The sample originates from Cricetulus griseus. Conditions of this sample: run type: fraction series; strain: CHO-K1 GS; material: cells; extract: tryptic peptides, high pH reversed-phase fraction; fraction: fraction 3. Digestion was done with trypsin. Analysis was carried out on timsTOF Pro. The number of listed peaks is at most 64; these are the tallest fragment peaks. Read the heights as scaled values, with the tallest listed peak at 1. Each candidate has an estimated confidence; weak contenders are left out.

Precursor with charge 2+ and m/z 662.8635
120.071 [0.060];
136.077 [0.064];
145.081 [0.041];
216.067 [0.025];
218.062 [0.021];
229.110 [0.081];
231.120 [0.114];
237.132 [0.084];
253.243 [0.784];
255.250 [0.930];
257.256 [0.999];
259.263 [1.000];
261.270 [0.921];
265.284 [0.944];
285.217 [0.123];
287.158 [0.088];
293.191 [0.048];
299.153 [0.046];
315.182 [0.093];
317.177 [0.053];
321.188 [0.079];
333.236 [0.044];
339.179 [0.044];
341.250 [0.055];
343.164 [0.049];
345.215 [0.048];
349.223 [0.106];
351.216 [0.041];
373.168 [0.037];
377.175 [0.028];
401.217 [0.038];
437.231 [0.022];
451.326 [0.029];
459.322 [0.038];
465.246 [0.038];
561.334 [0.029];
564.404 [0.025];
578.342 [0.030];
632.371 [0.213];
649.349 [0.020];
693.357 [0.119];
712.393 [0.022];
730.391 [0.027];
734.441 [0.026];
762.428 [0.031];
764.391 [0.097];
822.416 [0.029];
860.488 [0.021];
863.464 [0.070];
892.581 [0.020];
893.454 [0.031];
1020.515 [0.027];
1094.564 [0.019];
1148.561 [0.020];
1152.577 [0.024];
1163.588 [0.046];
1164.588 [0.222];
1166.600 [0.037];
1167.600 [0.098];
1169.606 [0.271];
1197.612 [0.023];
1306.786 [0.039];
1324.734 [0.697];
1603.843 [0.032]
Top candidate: (+304.21)-C(+57.02)LDAVVSTR
Reliability: probable
Bond coverage: 4 of 8
Peaks accounted for: 465.246 b1, 561.334 y5, 632.371 y6, 693.357 b3, 764.391 b4, 860.488 y8, 863.464 b5